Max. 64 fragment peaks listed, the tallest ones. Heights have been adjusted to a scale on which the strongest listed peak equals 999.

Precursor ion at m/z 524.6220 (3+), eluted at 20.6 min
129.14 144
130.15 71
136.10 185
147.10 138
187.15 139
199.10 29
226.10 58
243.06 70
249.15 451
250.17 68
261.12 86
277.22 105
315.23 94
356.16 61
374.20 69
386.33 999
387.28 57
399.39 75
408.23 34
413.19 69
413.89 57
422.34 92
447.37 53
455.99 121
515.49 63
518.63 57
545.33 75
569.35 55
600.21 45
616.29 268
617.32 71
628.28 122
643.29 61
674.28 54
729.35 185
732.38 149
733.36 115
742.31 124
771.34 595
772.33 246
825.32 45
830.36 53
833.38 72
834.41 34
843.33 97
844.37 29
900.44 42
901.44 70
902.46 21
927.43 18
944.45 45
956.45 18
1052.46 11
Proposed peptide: LRETQNTLNQLNK (99%)
PTMs: none | Mass error: +0.9 ppm | Intensity explained: 27% | Bond coverage: 7 of 12 | Measured neutral mass: 1570.844 Da
Annotation:
y1 +K	147.10
y2 +N	261.12
y3 +L	374.20
y5 +NQ	616.29
y6 +L	729.35
y7 +T	830.36
y8 +N	944.45
b5	628.28
b6 +N	742.31
b7 +T	843.33
b7^2	422.34
b8 +L	956.45
y1-H2O	129.14
y2-H2O	243.06
b7-H2O^2	413.19
b9-H2O	1052.46
y5 13C	617.32
b7 13C	844.37

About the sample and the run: The protease here was trypsin. How were the spectra acquired? On Orbitrap Fusion, using HCD. Low-resolution MS/MS; allow 0.5 m/z on fragment masses.